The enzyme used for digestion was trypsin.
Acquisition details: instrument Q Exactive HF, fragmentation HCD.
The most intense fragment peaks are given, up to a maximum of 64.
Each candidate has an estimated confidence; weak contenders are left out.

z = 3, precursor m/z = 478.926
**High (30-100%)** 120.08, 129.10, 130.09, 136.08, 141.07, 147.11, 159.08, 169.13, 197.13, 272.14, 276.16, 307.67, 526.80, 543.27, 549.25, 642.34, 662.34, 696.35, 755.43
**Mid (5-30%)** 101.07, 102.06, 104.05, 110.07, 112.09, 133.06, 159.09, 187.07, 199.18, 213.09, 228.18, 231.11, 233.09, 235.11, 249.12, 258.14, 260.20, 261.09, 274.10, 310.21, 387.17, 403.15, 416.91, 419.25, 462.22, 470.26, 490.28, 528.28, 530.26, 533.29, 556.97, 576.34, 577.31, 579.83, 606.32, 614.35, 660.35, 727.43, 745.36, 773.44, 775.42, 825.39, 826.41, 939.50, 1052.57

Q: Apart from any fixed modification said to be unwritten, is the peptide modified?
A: No, nothing to report.

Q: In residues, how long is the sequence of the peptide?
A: 12 residues.

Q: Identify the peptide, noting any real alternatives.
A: EFQRVIISGEEK
Certainty: 0.99

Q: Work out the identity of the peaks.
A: y(1) +K = 147.11, y(2) +E = 276.16, y(4) +GE = 462.22, y(5) +S = 549.25, y(6) +I = 662.34, y(7) +I = 775.42, y(10)^2+ +QRV = 579.83, b(5) = 660.35, y(1)-H2O = 129.10, y(1)-NH3 = 130.09, y(2)-H2O = 258.14, b(3)-H2O = 387.17, b(4)-H2O = 543.27, b(4)-H2O^2+ = 272.14, b(5)-H2O = 642.34, b(6)-H2O = 755.43, a(1) = 102.06, a(2) = 249.12, internal-GE-CO = 159.08, internal-GE = 187.07, internal-SGE = 274.10, internal-SGEE = 403.15, imm. Q = 101.07, imm. R-NH3 = 112.09, imm. F = 120.08

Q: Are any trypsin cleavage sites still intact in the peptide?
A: 1 altogether: after R4.

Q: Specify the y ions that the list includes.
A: y1, y2, y4, y5, y6, y7 and y10.

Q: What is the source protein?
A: AMP deaminase 2 (Ampd2, Q9DBT5), residues 164 to 175.

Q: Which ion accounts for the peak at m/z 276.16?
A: That's y(2) at m/z 276.16, in other words the last 2 residues (EK), charge 1+.